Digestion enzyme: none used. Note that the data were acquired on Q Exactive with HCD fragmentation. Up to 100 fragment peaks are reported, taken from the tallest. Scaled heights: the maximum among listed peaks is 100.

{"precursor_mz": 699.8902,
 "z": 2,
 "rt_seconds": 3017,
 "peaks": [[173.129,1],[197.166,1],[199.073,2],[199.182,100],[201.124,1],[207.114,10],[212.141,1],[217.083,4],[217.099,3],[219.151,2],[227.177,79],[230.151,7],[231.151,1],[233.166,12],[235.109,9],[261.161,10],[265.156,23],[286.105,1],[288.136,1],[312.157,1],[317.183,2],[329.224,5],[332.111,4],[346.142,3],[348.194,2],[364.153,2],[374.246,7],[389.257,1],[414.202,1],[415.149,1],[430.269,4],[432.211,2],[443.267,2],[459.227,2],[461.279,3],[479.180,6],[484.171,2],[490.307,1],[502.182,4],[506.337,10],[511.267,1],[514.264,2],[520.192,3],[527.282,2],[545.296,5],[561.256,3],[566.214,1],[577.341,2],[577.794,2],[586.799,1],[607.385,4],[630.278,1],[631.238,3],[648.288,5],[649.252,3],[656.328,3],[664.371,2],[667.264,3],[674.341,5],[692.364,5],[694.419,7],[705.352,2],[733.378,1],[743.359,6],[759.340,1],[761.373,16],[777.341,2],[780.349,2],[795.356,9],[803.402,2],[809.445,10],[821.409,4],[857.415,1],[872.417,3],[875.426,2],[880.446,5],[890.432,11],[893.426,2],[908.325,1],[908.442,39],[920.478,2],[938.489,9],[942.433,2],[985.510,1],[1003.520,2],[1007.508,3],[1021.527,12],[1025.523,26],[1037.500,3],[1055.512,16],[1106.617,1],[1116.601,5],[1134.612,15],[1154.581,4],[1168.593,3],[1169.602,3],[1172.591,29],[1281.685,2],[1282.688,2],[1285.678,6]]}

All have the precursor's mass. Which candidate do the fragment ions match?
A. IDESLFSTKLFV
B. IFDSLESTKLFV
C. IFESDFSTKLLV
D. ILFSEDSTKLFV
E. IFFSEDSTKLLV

Answer: D (ILFSEDSTKLFV).

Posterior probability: 0.90
Matched peaks: int(SE-H2O) = 199.073, a2 = 199.182, int(FS-CO) = 207.114, int(TK-H2O) = 212.141, int(SE) = 217.083, int(FS-H2O) = 217.099, b2 = 227.177, int(TK) = 230.151, int(LF-CO) = 233.166, int(FS) = 235.109, int(LF) = 261.161, y2 = 265.156, int(STK) = 317.183, int(SED) = 332.111, int(FSE-H2O) = 346.142, int(LFS) = 348.194, int(FSE) = 364.153, b3 = 374.246, int(KLF) = 389.257, int(STKL) = 430.269, int(DSTK) = 432.211, b4-H2O = 443.267, b4 = 461.279, int(FSED) = 479.180, int(TKLF) = 490.307, y4 = 506.337, b9 2+ = 511.267, y10-H2O 2+ = 577.794, y10 2+ = 586.799, y5 = 607.385, y6 = 694.419, b6 = 705.352, y7 = 809.445, b8-H2O = 875.426, b8 = 893.426, y8-H2O = 920.478, y8 = 938.489, b9-H2O = 1003.520, y9-H2O = 1007.508, b9 = 1021.527, y9 = 1025.523, a10 = 1106.617, b10-H2O = 1116.601, b10 = 1134.612, y10-H2O = 1154.581, y10 = 1172.591, b11 = 1281.685, b11 isotope = 1282.688, y11 = 1285.678